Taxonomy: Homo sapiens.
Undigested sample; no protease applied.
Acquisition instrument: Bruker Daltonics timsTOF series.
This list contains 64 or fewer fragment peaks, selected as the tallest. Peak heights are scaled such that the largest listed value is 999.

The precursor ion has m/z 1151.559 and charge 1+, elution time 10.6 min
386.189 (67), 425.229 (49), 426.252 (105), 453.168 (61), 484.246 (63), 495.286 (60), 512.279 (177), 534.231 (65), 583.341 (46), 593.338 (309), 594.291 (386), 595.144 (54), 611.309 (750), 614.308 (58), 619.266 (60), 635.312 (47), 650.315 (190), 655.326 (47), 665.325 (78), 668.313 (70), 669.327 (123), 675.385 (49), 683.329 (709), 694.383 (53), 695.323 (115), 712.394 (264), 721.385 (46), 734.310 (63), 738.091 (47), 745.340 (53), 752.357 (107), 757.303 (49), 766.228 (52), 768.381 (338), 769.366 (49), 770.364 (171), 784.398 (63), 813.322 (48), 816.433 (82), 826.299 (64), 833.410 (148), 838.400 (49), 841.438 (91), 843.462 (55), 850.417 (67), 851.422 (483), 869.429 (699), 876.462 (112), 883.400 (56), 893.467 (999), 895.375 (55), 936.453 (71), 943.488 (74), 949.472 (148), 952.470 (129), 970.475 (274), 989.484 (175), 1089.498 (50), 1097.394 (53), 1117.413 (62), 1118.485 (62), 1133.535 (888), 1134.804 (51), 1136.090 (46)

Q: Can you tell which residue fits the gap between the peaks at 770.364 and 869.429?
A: A gap of 99.065 fits valine (V), residue mass 99.068.

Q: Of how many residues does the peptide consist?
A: The peptide is 10 residues long.

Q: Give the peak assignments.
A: 668.313 [y6+] | 893.467 [y8+] | 683.329 [b6+] | 770.364 [b7+] | 869.429 [b8+] | 970.475 [b9+] | 650.315 [y6-H2O+] | 594.291 [b5-H2O+] | 665.325 [b6-H2O+] | 752.357 [b7-H2O+] | 851.422 [b8-H2O+] | 952.470 [b9-H2O+] | 655.326 [a6+] | 841.438 [a8+] | 1133.535 [precursor-H2O+] | 512.279 [PKQAS internal]

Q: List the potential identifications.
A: EEPKQASVTY
P(correct): 99%
Next best: none found

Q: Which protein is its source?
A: Syndecan-3 (SDC3, O75056), residues 422 to 431.

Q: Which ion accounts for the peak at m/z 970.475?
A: mz=970.475; ion=b9+; description=the first 9 residues (EEPKQASVT), charge 1+

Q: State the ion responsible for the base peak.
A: m/z 893.467 is due to y8+, that is, the last 8 residues (PKQASVTY), charge 1+.